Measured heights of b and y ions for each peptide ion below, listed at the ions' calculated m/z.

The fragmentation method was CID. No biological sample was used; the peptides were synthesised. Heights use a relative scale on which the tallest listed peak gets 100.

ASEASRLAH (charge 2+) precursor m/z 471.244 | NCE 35
156.077,56 "y_1"
159.076,3 "b_2"
227.114,9 "y_2"
248.653,2 "y_4++"
288.119,6 "b_3"
301.648,1 "b_6++"
327.688,9 "y_6++"
340.198,6 "y_3"
358.190,15 "b_7++"
359.156,5 "b_4"
392.209,33 "y_7++"
393.709,3 "b_8++"
435.725,41 "y_8++"
446.188,3 "b_5"
496.299,8 "y_4"
583.331,32 "y_5"
602.289,9 "b_6"
654.368,27 "y_6"
715.373,11 "b_7"
783.411,11 "y_7"
786.410,100 "b_8"

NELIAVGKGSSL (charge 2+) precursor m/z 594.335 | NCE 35
219.134,7 "y_2"
244.093,15 "b_2"
306.166,2 "y_3"
324.190,2 "y_7++"
357.177,55 "b_3"
363.187,4 "y_4"
413.245,2 "b_8++"
416.250,3 "y_9++"
441.756,4 "b_9++"
470.261,51 "b_4"
472.792,11 "y_10++"
485.272,7 "b_10++"
491.282,17 "y_5"
528.788,55 "b_11++"
537.314,24 "y_11++"
541.298,42 "b_5"
548.304,84 "y_6"
640.366,47 "b_6"
647.372,34 "y_7"
697.388,16 "b_7"
718.409,100 "y_8"
825.483,42 "b_8"
831.493,41 "y_9"
882.504,5 "b_9"
944.578,23 "y_10"
969.536,18 "b_10"
1056.568,8 "b_11"
1073.620,1 "y_11"

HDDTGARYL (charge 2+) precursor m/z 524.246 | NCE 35
235.088,9 "b_4++"
253.093,57 "b_2"
295.165,4 "y_2"
368.120,30 "b_3"
377.167,18 "b_7++"
451.266,11 "y_3"
458.699,33 "b_8++"
469.168,9 "b_4"
579.325,26 "y_5"
597.226,4 "b_6"
680.373,63 "y_6"
753.327,2 "b_7"
795.400,100 "y_7"
910.427,78 "y_8"
916.391,3 "b_8"